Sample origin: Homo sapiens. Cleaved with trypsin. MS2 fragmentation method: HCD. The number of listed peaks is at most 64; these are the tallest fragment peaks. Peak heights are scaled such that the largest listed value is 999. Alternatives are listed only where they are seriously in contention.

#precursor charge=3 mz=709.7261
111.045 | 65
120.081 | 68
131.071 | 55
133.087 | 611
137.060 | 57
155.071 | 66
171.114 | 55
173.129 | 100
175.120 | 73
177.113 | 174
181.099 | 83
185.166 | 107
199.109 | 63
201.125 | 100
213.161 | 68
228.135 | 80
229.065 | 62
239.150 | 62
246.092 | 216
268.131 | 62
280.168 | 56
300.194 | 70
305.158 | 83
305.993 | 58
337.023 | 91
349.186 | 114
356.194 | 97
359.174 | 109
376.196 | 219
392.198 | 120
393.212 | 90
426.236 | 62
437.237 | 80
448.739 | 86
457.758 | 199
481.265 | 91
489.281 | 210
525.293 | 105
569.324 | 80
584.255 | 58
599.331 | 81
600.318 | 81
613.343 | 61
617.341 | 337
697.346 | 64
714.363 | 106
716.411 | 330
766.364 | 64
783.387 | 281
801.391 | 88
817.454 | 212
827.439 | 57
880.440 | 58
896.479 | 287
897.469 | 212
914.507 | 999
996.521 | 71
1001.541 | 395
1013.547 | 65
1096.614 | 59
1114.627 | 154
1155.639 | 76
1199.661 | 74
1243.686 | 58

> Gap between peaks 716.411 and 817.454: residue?
Peak-to-peak difference 101.043; matches threonine (T), residue mass 101.048.

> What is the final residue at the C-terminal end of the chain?
R, arginine.

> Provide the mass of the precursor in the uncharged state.
The neutral mass is 2126.156 Da, from (m/z − 1.00728) × 3.

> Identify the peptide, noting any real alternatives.
MNIQNISIVLSPTVQISNR 99%

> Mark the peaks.
171.114: internal-PT-CO
173.129: internal-IS-CO
175.120: y1
181.099: internal-PT-H2O
185.166: internal-IV-CO
199.109: internal-PT
201.125: internal-IS
213.161: internal-IV
228.135: internal-NI
229.065: b2-NH3
246.092: b2
300.194: internal-SIV
356.194: internal-NIQ
359.174: b3
376.196: y3
426.236: internal-PTVQ
457.758: y8++
489.281: y4
584.255: b5-NH3
599.331: y5-H2O
600.318: y5-NH3
617.341: y5
697.346: b6-NH3
714.363: b6
716.411: y6
783.387: b7-H2O
801.391: b7
817.454: y7
896.479: b8-H2O
914.507: y8
996.521: b9-NH3
1001.541: y9
1013.547: b9
1096.614: y10-H2O
1114.627: y10